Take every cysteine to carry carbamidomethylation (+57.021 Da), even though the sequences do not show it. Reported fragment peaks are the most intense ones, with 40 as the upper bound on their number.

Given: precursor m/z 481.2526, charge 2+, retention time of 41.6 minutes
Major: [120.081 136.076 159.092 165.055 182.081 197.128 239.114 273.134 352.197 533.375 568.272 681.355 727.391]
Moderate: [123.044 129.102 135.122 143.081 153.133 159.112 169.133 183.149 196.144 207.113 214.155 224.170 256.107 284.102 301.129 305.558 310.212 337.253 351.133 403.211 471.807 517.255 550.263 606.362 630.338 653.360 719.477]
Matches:
  THLSELVY 0.99
PTMs: none
Monoisotopic mass: 960.4916 Da
Error: -1.0 ppm
Matched intensity: 30%
Cleavages seen: 5 of 7
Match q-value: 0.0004
Neutral mass: 960.491 Da
Cleavage: one end was not made by the enzyme
Assignments: y1 at 182.081, imm Y at 136.076, b6 at 681.355, b5 at 568.272, b2 at 239.114, b3 at 352.197, b5-18 at 550.263, a6 at 653.360

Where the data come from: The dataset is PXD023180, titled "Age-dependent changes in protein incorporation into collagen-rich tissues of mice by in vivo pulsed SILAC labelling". The biological source of the sample is Mus musculus. Experimental condition: treatment: pulsed SILAC heavy lysine diet. Proteolysis: trypsin. Precursor fragmentation: HCD.